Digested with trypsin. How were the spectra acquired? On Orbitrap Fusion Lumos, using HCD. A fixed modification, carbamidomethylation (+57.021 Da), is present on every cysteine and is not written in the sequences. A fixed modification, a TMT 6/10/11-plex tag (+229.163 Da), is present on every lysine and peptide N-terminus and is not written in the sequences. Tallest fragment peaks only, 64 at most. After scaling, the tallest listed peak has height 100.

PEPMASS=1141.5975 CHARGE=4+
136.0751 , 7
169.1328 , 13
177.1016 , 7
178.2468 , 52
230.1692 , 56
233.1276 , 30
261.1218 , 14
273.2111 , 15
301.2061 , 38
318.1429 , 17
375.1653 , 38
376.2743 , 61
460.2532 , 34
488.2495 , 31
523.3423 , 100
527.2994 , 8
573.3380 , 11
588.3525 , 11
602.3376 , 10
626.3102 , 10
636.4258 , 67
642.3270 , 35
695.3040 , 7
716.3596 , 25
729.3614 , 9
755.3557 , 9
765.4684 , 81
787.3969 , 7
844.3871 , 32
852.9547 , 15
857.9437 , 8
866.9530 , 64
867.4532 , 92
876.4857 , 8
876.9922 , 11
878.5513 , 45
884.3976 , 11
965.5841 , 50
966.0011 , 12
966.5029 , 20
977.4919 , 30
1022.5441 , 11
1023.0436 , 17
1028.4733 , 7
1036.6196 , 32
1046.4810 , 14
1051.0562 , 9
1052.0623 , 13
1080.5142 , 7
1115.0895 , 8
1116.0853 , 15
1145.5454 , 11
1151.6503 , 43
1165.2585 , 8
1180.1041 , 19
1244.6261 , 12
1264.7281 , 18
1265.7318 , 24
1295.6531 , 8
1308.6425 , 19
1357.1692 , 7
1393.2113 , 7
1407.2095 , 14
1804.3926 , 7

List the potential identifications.
APEDSN(deam)TTVTEKPTLGQEEEPVPYGGILDASLELFK, 99%

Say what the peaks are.
- 376.2743: y1
- 523.3423: y2
- 636.4258: y3
- 765.4684: y4
- 878.5513: y5
- 965.5841: y6
- 1036.6196: y7
- 1151.6503: y8
- 1264.7281: y9
- 876.4857: y14++
- 301.2061: b1
- 527.2994: b3
- 642.3270: b4
- 729.3614: b5
- 844.3871: b6
- 1046.4810: b8
- 1145.5454: b9
- 866.9530: b12++
- 966.0011: b14++
- 1022.5441: b15++
- 1051.0562: b16++
- 1115.0895: b17++
- 1308.6425: b20++
- 1357.1692: b21++
- 1028.4733: b8-H2O
- 857.9437: b12-H2O++
- 273.2111: a1
- 233.1276: internal PY-CO
- 261.1218: internal PY
- 318.1429: internal PYG
- 375.1653: internal PYGG
- 488.2495: internal PYGGI
- 588.3525: internal TEK
- 626.3102: internal PTLGQE
- 136.0751: immonium Y
- 230.1692: whole tag
- 867.4532: b12++ isotope
- 876.9922: y14++ isotope
- 966.5029: b14++ isotope
- 1023.0436: b15++ isotope
- 1265.7318: y9 isotope

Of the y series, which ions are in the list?
y1, y2, y3, y4, y5, y6, y7, y8, y9 and y14.

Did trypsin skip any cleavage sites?
No, none.